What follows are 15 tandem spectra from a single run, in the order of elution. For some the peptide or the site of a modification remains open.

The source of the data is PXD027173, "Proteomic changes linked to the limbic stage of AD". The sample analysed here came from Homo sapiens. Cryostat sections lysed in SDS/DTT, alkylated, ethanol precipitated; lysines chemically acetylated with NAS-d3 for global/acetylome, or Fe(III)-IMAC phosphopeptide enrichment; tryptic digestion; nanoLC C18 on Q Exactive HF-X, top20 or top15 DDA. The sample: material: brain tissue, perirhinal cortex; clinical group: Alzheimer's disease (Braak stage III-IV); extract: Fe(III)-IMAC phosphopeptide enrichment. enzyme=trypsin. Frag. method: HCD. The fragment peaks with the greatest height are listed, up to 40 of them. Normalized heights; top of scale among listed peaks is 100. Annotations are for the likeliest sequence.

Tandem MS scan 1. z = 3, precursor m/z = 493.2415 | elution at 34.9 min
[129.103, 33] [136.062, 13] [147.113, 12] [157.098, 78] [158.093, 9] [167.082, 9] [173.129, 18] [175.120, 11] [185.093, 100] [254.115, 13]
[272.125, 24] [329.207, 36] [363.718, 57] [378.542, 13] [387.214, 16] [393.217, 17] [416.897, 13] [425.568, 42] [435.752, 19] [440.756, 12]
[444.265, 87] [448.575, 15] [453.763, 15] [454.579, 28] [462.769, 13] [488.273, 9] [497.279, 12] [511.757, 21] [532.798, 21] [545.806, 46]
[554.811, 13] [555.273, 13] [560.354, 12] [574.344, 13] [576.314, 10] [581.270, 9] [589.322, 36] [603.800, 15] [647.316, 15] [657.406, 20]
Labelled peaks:
mz,ion
147.11,y1 +K
560.35,y5
657.41,y6 +P
329.21,y6(2+)
511.76,y9(2+) +PTS[Phospho]
555.27,y10(2+) +S
603.80,y11(2+) +P
647.32,y12(2+) +S
185.09,b2 +SP
272.13,b3 +S
129.10,y1-18
363.72,y7-98(2+)
462.77,y9-98(2+)
554.81,y11-98(2+)
167.08,b2-18
254.12,b3-18
157.10,a2
Sequences that fit:
#1 SPSPSPTS[Phospho]PGSLRK, 0.95
Error: +3.6 ppm; Intensity explained: 50%

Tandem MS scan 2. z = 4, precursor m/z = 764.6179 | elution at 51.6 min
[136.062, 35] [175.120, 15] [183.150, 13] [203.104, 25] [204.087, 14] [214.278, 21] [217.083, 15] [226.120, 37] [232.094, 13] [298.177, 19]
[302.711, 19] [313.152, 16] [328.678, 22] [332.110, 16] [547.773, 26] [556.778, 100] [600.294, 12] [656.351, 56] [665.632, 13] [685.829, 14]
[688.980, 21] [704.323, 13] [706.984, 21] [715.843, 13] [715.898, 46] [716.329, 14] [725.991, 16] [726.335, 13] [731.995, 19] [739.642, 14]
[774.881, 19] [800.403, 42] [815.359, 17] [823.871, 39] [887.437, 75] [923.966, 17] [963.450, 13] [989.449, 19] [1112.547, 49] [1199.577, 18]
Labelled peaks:
mz,ion
175.12,y1 +R
656.35,y5
328.68,y5(2+)
800.40,y7 +GS
887.44,y8 +S
1112.55,y10 +PQ
556.78,y10(2+)
1199.58,y11 +S
600.29,y11(2+)
232.09,b3 +SGS
823.87,b15(2+)
547.77,y10-18(2+)
774.88,b15-98(2+)
815.36,b15-17(2+)
963.45,b18-18(2+)
226.12,int. PQ
298.18,int. PLS
313.15,int. PSQ
Sequences that fit:
#1 SGSPSQQRLS[Phospho]PQGQQPLSPQSGSPQQQR, 0.70
#2 SGSPS[Phospho]QQRLSPQGQQPLSPQSGSPQQQR, 0.15

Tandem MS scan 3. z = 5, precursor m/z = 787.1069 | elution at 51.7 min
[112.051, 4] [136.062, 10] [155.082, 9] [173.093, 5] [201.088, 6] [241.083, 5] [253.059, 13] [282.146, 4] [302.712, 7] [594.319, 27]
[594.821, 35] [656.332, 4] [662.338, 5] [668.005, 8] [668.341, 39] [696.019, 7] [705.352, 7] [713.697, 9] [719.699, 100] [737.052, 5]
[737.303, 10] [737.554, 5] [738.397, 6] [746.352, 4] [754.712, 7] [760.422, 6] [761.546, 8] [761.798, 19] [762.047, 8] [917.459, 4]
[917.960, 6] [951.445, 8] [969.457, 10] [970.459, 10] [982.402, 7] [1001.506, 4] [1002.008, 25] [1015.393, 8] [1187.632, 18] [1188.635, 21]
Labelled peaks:
mz,ion
201.09,b2 +AE
173.09,a2
Sequences that fit:
#1 AETEEAEEPEEDGEEHVC[Carbamidomethyl]VSASKHS[Phospho]PTEDEES[Phospho]AK, 0.20
#2 AET[Phospho]EEAEEPEEDGEEHVC[Carbamidomethyl]VSASKHSPTEDEES[Phospho]AK, 0.05
#3 AETEEAEEPEEDGEEHVC[Carbamidomethyl]VSAS[Phospho]KHSPTEDEES[Phospho]AK, 0.05
#4 AETEEAEEPEEDGEEHVC[Carbamidomethyl]VS[Phospho]ASKHSPTEDEES[Phospho]AK, 0.05

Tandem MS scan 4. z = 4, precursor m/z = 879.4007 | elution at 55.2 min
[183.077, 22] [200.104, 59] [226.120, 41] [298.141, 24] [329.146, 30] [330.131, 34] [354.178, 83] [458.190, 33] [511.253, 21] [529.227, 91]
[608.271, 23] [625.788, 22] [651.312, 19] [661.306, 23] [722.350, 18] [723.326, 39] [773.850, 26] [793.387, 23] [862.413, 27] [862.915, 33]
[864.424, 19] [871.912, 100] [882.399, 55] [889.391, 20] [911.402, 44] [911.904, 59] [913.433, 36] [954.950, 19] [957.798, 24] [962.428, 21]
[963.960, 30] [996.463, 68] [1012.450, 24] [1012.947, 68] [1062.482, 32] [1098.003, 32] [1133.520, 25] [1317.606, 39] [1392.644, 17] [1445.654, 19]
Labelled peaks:
mz,ion
911.40,y17(2+)
1012.45,y19(2+) +TT
200.10,b2 +AQ
329.15,b3 +E
458.19,b4 +E
529.23,b5 +A
882.40,b8 +PQQ
1392.64,b14
862.41,y17-98(2+)
183.08,b2-17
608.27,b6-18
962.43,b9-17
226.12,int. PAG
298.14,int. EAP
330.13,int. EEA
354.18,int. PQQ
511.25,int. PEAAAA
651.31,int. PQQPEA
862.92,y17-98(2+) 13C
911.90,y17(2+) 13C
Sequences that fit:
#1 AQEEAPQQPEAAAAVTTPVT[Phospho]PAGHGHPEANSNEK, 0.50
#2 AQEEAPQQPEAAAAVTTPVTPAGHGHPEANS[Phospho]NEK, 0.10

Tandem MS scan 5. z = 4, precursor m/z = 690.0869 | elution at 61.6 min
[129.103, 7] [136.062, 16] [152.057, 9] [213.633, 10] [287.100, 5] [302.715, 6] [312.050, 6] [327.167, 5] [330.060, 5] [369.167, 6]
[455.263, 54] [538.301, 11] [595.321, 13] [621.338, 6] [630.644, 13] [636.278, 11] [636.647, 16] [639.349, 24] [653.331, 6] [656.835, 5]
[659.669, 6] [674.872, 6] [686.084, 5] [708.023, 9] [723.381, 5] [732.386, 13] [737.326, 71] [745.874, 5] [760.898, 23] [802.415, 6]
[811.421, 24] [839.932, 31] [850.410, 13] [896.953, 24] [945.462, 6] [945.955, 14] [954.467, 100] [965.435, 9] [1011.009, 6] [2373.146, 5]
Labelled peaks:
mz,ion
455.26,y4
636.28,y5 +T[Phospho]
737.33,y6 +T
369.17,y6(2+)
850.41,y7 +I
965.44,y8 +D
945.46,y18(2+)
630.64,y18(3+)
732.39,b14(2+)
760.90,b15(2+) +G
811.42,b16(2+) +T
839.93,b17(2+) +G
896.95,b18(2+) +N
954.47,b19(2+) +D
636.65,b19(3+)
1011.01,b20(2+) +I
708.02,b21(3+) +T
129.10,y1-18
538.30,y5-98
639.35,y6-98
723.38,b14-18(2+)
802.42,b16-18(2+)
945.96,b19-17(2+)
287.10,int. GND
Sequences that fit:
#1 DGIARPEEGRPVVSGTGNDITT[Phospho]PPNK, 0.90
Error: +2.0 ppm; Intensity explained: 82%

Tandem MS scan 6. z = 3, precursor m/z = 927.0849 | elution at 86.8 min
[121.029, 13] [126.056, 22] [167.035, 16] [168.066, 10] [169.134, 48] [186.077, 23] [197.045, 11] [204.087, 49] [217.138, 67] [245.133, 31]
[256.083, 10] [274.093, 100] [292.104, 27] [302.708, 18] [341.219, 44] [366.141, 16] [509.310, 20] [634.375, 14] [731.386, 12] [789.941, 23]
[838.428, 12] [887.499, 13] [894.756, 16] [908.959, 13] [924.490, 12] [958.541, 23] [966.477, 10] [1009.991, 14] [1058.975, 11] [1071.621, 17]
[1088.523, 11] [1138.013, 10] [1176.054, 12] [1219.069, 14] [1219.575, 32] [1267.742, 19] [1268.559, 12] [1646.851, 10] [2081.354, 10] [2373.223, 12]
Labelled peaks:
mz,ion
341.22,y3 +PPK
509.31,y5 +PA
887.50,y8 +SYK
958.54,y9 +A
1071.62,y10 +L
1267.74,y12 +PV
634.38,y12(2+)
838.43,y16(2+)
245.13,b2 +LM
1088.52,y22-98(2+)
1219.07,y25-98(2+)
217.14,a2
1219.58,y25-98(2+) 13C
Sequences that fit:
#1 LMSSSGTSDAS[Phospho]PSGS[Phospho]PVLASYKPAPPK, 0.45
#2 LMSSSGTS[Phospho]DASPSGS[Phospho]PVLASYKPAPPK, 0.10
#3 LMSSSGTSDAS[Phospho]PS[Phospho]GSPVLASYKPAPPK, 0.10
#4 LMSSSGT[Phospho]SDASPSGS[Phospho]PVLASYKPAPPK, 0.05

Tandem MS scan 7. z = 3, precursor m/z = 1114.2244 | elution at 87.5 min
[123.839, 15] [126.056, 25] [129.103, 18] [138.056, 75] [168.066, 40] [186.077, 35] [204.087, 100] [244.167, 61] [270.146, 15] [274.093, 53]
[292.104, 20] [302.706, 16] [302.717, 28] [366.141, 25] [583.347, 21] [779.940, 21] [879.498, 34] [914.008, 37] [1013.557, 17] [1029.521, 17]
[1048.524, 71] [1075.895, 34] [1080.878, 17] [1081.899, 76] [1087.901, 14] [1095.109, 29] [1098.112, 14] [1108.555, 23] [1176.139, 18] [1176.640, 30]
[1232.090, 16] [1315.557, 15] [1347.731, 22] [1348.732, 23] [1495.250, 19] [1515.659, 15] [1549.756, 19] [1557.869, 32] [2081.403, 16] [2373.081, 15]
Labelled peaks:
mz,ion
244.17,y2 +PK
583.35,y5 +PLE
879.50,y8 +PAQ
1347.73,y12
1557.87,y14 +PL
914.01,y17(2+) +PAT
1013.56,y19(2+) +AQ
1176.14,y22(2+) +PID
1315.56,b13
129.10,y1-18
1108.56,prec-17(3+)
270.15,int. PAT
1176.64,y22(2+) 13C
1348.73,y12 13C
Sequences that fit:
#1 T[Phospho]PGPPSAQSSPIDAQPATPLPQKDPAQPLEPK, 0.40
#2 TPGPPSAQSS[Phospho]PIDAQPATPLPQKDPAQPLEPK, 0.35
#3 TPGPPSAQS[Phospho]SPIDAQPATPLPQKDPAQPLEPK, 0.10
#4 TPGPPS[Phospho]AQSSPIDAQPATPLPQKDPAQPLEPK, 0.05

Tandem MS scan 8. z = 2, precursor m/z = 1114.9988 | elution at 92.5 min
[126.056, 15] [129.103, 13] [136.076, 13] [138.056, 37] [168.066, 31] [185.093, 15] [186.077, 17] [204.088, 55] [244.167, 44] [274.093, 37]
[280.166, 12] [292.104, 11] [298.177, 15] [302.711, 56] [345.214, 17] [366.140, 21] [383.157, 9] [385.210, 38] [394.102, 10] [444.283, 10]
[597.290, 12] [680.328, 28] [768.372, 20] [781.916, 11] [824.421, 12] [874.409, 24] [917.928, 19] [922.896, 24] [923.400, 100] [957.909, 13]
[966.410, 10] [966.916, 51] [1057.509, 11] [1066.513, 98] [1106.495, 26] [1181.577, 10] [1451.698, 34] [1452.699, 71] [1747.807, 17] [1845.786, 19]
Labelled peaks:
mz,ion
244.17,y2 +PK
345.21,y3 +T
444.28,y4 +V
1451.70,y13
922.90,y16(2+) +PDT[Phospho]
966.41,y17(2+) +S
185.09,b2 +SP
298.18,b3 +L
385.21,b4 +S
597.29,b6 +PD
129.10,y1-18
957.91,y17-17(2+)
280.17,b3-18
680.33,b7-98
1106.50,prec-17(2+)
394.10,int. PDT[Phospho]
136.08,imm Y
Sequences that fit:
#1 SPLSPDT[Phospho]PSSEEVSYEVTPK, 0.75
#2 SPLSPDTPSSEEVS[Phospho]YEVTPK, 0.15

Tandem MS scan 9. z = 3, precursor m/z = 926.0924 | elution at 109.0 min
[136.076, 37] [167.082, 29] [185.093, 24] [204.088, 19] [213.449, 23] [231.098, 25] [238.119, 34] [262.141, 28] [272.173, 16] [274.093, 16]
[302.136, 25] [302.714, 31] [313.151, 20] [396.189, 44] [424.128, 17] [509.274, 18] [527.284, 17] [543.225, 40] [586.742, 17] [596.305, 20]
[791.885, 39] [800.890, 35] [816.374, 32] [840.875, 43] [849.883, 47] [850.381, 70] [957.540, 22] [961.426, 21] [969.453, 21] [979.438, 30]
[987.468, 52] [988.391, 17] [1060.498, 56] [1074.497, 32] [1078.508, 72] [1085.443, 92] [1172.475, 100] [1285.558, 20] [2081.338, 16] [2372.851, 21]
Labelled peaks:
mz,ion
262.14,y2 +DK
988.39,y8
1085.44,y9 +P
543.23,y9(2+)
1172.48,y10 +S
586.74,y10(2+)
1285.56,y11 +I
849.88,y16(2+)
231.10,b2 +TE
302.14,b3 +A
816.37,b8
979.44,b9 +Y
1078.51,b10 +V
987.47,y9-98
1074.50,y10-98
800.89,y16-98(2+)
840.88,y16-18(2+)
961.43,b9-18
1060.50,b10-18
167.08,int. PS-18
185.09,int. PS
313.15,int. PSAG
527.28,int. PSAGTI
136.08,imm Y
850.38,y16(2+) 13C
Sequences that fit:
#1 TEATQGLDYVPSAGTISPTSS[Phospho]LEEDK, 0.60
#2 TEATQGLDYVPSAGTISPTS[Phospho]SLEEDK, 0.20
#3 TEATQGLDYVPSAGTISPT[Phospho]SSLEEDK, 0.10

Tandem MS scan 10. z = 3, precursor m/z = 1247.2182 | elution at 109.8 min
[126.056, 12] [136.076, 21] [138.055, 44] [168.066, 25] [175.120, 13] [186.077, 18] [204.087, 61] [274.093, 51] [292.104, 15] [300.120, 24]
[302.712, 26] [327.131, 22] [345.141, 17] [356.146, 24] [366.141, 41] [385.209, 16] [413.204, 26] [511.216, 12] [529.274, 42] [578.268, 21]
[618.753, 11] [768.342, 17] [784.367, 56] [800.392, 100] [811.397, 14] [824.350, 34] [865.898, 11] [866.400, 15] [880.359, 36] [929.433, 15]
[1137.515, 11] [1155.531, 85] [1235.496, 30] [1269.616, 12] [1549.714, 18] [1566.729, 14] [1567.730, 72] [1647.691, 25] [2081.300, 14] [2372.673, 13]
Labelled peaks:
mz,ion
175.12,y1 +R
529.27,y4 +PQE
800.39,y7 +PSS
929.43,y8 +E
1155.53,y10 +PE
578.27,y10(2+)
1567.73,y14
784.37,y14(2+)
865.90,y15(2+) +Y
345.14,b3 +ESQ
1137.52,y10-18
1549.71,y14-18
327.13,b3-18
511.22,b5-98
300.12,int. PSD
356.15,int. PEE
413.20,int. PSDL
136.08,imm Y
866.40,y15(2+) 13C
Sequences that fit:
#1 ESQPS[Phospho]PPAQEAGYSTLAQSYPSDLPEEPSSPQER, 0.60
#2 ESQPSPPAQEAGYS[Phospho]TLAQSYPSDLPEEPSSPQER, 0.10
#3 ESQPSPPAQEAGY[Phospho]STLAQSYPSDLPEEPSSPQER, 0.05
#4 ESQPSPPAQEAGYSTLAQS[Phospho]YPSDLPEEPSSPQER, 0.05

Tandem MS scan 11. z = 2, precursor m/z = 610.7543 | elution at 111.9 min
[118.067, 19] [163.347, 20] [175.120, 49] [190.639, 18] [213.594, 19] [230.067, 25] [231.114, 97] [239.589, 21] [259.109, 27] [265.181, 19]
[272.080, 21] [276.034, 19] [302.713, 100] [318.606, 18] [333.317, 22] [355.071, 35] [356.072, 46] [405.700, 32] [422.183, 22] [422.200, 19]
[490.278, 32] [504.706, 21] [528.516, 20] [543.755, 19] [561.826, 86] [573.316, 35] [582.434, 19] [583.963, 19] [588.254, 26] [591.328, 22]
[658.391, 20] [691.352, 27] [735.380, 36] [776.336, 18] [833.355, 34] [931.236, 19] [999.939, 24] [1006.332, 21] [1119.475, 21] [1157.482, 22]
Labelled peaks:
mz,ion
175.12,y1 +R
588.25,y4 +S[Phospho]FV
776.34,y6 +ST
833.36,y7 +G
259.11,b2 +[Gln->pyro-Glu]-QF
490.28,y4-98
591.33,y5-98
735.38,y7-98
231.11,a2
Sequences that fit:
#1 [Gln->pyro-Glu]-QFEGSTS[Phospho]FVR, 0.99
Error: +2.4 ppm; Intensity explained: 29%

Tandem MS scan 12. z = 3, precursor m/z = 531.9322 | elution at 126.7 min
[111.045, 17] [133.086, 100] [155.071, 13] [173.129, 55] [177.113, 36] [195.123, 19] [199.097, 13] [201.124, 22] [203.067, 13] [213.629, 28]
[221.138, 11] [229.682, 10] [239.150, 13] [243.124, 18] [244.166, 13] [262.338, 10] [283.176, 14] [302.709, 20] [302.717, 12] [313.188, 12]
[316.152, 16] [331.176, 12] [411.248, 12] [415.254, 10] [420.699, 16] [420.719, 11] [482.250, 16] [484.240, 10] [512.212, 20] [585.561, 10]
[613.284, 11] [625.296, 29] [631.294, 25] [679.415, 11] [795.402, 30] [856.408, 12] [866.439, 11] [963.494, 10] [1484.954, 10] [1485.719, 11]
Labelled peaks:
mz,ion
244.17,y2 +PK
512.21,y4 +TS[Phospho]
625.30,y5 +L
795.40,y7 +GL
866.44,y8 +A
963.49,y9 +P
482.25,y9(2+)
201.12,b2 +SL
316.15,b3 +D
631.29,b6 +SLD
856.41,b9 +PAG
313.19,y3-98
613.28,b6-18
173.13,a2
Sequences that fit:
#1 SLDSLDPAGLLTS[Phospho]PK, 0.98
Error: +3.1 ppm; Intensity explained: 38%

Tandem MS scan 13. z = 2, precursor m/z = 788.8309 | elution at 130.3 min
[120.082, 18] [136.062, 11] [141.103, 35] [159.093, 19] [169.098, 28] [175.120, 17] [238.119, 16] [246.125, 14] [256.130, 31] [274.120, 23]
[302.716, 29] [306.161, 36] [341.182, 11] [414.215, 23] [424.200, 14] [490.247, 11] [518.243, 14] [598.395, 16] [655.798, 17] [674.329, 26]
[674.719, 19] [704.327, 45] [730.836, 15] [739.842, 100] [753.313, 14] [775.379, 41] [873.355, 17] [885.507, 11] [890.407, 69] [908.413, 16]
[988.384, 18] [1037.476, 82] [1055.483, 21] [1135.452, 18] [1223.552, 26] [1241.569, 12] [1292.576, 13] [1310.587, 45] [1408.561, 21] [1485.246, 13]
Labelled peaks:
mz,ion
175.12,y1 +R
306.16,y2 +M
873.36,y7
988.38,y8 +D
1135.45,y9 +F
1408.56,y11 +SW
753.31,y12(2+) +P
169.10,b2 +AP
256.13,b3 +S
674.33,y6-98
775.38,y7-98
890.41,y8-98
1037.48,y9-98
1223.55,y10-98
1310.59,y11-98
655.80,y11-98(2+)
704.33,y12-98(2+)
238.12,b3-18
424.20,b4-18
141.10,a2
739.84,prec-98(2+)
246.13,int. SW-28
274.12,int. SW
518.24,int. PSWF
120.08,imm F
159.09,imm W
Sequences that fit:
#1 APSWFDTGLS[Phospho]EMR, 0.98
Error: +2.8 ppm; Intensity explained: 78%

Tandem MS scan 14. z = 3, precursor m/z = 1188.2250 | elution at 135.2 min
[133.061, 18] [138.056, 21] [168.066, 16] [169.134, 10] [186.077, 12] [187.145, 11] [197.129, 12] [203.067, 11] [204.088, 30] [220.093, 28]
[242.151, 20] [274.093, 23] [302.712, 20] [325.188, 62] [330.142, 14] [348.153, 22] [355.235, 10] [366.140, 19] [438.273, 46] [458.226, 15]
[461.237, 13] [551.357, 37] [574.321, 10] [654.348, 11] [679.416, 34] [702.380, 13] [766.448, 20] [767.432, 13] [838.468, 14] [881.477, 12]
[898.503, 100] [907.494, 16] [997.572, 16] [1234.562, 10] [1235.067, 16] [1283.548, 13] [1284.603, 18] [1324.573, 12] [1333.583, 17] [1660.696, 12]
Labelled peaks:
mz,ion
133.06,y1 +N
220.09,y2 +S
348.15,y3 +Q
461.24,y4 +L
574.32,y5 +L
702.38,y6 +Q
898.50,y8 +PV
997.57,y9 +V
458.23,b4
654.35,b6 +PV
767.43,b7 +L
838.47,b8 +A
1283.55,b23(2+)
203.07,y2-17
330.14,y3-18
881.48,y8-17
197.13,b2-18
907.49,b9-98
1234.56,b23-98(2+)
1324.57,b24-17(2+)
187.15,a2
242.15,int. QL
325.19,int. PVQ
355.24,int. QLL
438.27,int. PVQL
551.36,int. PVQLL
679.42,int. PVQLLQ
1235.07,b23-98(2+) 13C
Sequences that fit:
#1 TLENPVLAS[Phospho]PPKEDEDGASEENYVPVQLLQSN, 0.70
#2 TLENPVLASPPKEDEDGAS[Phospho]EENYVPVQLLQSN, 0.15

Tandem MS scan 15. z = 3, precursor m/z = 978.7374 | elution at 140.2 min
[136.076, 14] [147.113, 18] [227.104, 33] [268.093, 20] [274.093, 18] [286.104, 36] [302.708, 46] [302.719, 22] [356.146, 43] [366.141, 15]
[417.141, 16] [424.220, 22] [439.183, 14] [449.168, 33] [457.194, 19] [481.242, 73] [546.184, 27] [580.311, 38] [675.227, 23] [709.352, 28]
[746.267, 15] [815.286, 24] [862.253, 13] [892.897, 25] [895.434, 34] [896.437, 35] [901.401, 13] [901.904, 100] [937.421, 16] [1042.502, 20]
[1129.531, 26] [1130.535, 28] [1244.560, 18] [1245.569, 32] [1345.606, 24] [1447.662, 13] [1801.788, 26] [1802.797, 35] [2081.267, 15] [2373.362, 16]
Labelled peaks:
mz,ion
147.11,y1 +K
424.22,y3 +NY
481.24,y4 +G
580.31,y5 +V
709.35,y6 +E
895.43,y7 +W
1042.50,y8 +F
1129.53,y9 +S
1244.56,y10 +D
1345.61,y11 +T
1801.79,y15
901.40,y15(2+)
862.25,b7
892.90,y15-17(2+)
286.10,b3-98
449.17,b4-98
227.10,int. PE
356.15,int. PEE
457.19,int. PEET
136.08,imm Y
896.44,y7 13C
1130.54,y9 13C
1802.80,y15 13C
Sequences that fit:
#1 [Acetyl]-SSS[Phospho]YDEASLAPEETTDSFWEVGNYK, 0.40
#2 [Acetyl]-SS[Phospho]SYDEASLAPEETTDSFWEVGNYK, 0.30
#3 [Acetyl]-S[Phospho]SSYDEASLAPEETTDSFWEVGNYK, 0.25